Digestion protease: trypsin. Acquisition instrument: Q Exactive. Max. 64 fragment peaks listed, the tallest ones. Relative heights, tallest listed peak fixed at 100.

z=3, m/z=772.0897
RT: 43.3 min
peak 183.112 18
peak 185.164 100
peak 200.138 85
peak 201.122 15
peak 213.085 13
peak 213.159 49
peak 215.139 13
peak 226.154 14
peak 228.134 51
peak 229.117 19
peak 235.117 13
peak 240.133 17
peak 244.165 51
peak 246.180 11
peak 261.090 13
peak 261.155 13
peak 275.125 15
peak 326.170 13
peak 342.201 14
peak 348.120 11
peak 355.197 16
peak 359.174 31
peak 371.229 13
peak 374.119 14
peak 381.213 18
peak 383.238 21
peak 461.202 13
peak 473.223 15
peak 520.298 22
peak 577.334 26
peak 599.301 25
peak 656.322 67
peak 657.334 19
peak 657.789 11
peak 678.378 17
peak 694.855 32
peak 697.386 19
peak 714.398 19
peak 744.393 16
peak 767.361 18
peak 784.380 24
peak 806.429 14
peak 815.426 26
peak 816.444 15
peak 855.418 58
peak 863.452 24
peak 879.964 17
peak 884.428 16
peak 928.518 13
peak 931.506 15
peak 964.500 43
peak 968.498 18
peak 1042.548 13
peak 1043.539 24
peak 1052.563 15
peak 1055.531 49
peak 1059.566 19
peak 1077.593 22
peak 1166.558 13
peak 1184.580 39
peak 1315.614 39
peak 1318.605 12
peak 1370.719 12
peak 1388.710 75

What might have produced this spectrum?
LVETLEKLPTFDLASHHHVK (99%)

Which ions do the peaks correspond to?
a2 185.16
b2 213.16
y2 246.18
b3 342.20
int(LEK) 371.23
y3 383.24
int(PTFD) 461.20
int(ETLE) 473.22
y4 520.30
y12++ 694.86
y6 744.39
y14-H2O++ 806.43
y7 815.43
y15++ 879.96
y8 928.52
y18-H2O++ 1042.55
y9 1043.54
y12-H2O 1370.72
y12 1388.71
Likely co-fragmented peptide: NLMESLAQGPEEPK (2+, m/z 771.88): b2 228.13, y2 244.17, b3 359.17, y5 599.30, y6 656.32, y7 784.38, y8 855.42, y9 968.50, y10 1055.53, y11 1184.58, y12 1315.61